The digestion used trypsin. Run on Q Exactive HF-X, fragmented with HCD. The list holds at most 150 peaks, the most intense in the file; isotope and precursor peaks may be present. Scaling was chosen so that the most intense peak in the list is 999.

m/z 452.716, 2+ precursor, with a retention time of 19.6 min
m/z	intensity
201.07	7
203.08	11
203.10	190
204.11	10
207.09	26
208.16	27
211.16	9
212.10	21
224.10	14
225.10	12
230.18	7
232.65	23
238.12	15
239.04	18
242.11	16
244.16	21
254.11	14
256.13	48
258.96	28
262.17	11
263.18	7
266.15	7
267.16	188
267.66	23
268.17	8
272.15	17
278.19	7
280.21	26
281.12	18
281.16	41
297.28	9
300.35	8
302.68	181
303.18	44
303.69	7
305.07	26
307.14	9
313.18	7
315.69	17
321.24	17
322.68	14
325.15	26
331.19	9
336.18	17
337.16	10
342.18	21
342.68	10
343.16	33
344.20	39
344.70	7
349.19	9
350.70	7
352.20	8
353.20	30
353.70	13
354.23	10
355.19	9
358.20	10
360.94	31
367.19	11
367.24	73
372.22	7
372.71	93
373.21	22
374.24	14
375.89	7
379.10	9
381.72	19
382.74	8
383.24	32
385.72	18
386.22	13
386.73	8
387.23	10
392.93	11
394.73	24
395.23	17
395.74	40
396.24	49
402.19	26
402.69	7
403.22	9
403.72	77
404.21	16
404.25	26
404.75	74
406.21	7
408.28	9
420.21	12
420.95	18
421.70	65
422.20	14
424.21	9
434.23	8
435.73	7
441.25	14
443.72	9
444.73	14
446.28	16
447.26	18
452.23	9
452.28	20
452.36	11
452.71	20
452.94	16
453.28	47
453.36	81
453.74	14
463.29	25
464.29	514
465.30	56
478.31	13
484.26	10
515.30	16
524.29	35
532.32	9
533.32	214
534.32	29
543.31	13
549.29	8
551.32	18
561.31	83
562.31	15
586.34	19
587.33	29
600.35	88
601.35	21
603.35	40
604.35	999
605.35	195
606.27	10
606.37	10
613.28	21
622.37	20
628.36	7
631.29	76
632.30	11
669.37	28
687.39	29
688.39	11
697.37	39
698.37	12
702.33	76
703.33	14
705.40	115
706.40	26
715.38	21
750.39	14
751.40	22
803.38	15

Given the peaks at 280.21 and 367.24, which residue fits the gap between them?
Measured gap 87.03 versus residue mass 87.03: a match to serine (S).

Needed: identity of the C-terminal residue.
R, that is, arginine.

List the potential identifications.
{"TTAS(+79.97)PSVR(+6.02)": "very high, 99%"}

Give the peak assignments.
y2 at 280.21, y3 at 367.24, y4 at 464.29, y4++ at 232.65, y5 at 631.29, y6 at 702.33, y7 at 803.38, y7++ at 402.19, b2 at 203.10, y2-NH3 at 263.18, y4-H2O at 446.28, y4-NH3 at 447.26, y5-H3PO4 at 533.32, y5-H2O at 613.28, y5-H3PO4++ at 267.16, y5-H2O++ at 307.14, y6-H3PO4 at 604.35, y6-H3PO4++ at 302.68, y7-H3PO4 at 705.40, y7-H3PO4++ at 353.20, b3-H2O at 256.13, b4-H3PO4 at 343.16, internal-AS(+79.97) at 239.04, b2 isotope at 204.11, y5-H3PO4++ isotope at 267.66, y6-H3PO4++ isotope at 303.18, y7-H3PO4++ isotope at 353.70, y7++ isotope at 402.69, y4 isotope at 465.30, y5-H3PO4 isotope at 534.32, y6-H3PO4 isotope at 605.35, y5 isotope at 632.30, y6 isotope at 703.33, y7-H3PO4 isotope at 706.40

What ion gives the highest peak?
For m/z 604.35, the assignment is y6-H3PO4: the last 6 residues (ASPSVR), charge 1+ after loss of phosphoric acid.

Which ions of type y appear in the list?
y2, y3, y4, y5, y6 and y7.